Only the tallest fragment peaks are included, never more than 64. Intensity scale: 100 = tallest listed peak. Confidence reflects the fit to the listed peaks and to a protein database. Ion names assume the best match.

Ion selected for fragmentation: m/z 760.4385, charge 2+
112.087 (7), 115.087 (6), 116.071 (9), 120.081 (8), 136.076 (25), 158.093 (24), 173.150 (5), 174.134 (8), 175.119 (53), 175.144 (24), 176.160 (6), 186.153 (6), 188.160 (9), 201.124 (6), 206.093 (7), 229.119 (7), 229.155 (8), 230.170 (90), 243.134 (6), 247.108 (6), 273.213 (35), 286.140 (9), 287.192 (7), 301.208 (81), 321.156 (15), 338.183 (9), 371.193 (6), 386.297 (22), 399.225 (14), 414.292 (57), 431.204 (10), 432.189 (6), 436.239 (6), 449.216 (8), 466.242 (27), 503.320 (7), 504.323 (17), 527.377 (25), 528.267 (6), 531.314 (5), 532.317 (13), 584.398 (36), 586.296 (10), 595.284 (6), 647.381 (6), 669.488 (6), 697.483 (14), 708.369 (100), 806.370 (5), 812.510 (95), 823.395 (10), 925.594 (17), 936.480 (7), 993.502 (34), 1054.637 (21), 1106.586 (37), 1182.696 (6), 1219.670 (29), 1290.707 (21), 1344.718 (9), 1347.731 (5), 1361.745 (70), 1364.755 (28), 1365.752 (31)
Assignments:
175.119	y1
338.183	y2
466.242	y3
595.284	y4
708.369	y5
823.395	y6
936.480	y7
993.502	y8
1106.586	y9
1219.670	y10
301.208	b1
414.292	b2
527.377	b3
584.398	b4
697.483	b5
812.510	b6
925.594	b7
1054.637	b8
1182.696	b9
158.093	y1-NH3
321.156	y2-NH3
449.216	y3-NH3
806.370	y6-NH3
273.213	a1
386.297	a2
669.488	a5
201.124	internal LD-CO
229.119	internal LD
243.134	internal LE
286.140	internal GLD
371.193	internal LEQ
399.225	internal LGLD
112.087	Imm-R-NH3
136.076	Imm-Y
230.170	intact tag
Top candidate: (+229.16)-AILGLDLEQYR (0.99)
Modified residues: a TMT 6/10/11-plex tag on the N-terminus
Chemical formula: C66[13C]4H115N16[15N]O20
Monoisotopic mass: 1518.8609 Da
Precursor mass error: +1.0 ppm
Share of listed intensity explained: 73%
Backbone bonds with an ion: 10 of 10
Observed mass: 1518.862 Da
Stretches of unproven order: none

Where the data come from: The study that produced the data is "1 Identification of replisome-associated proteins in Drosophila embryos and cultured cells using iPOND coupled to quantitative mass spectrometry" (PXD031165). Sample species: Drosophila melanogaster. EdU pulse (about 10 min) or thymidine chase (30 min), formaldehyde fixation, click biotinylation, streptavidin capture; trypsin digestion, TMT10plex labelling, MudPIT LC-MS/MS on Exploris 480 (embryos) or Q Exactive HF (S2 cells), Proteome Discoverer search results. The sample: extract: iPOND streptavidin pull-down of EdU-labelled nascent chromatin; multiplexed conditions: EdU pulse and thymidine chase replicates. The digesting enzyme was trypsin. Precursors were fragmented using HCD.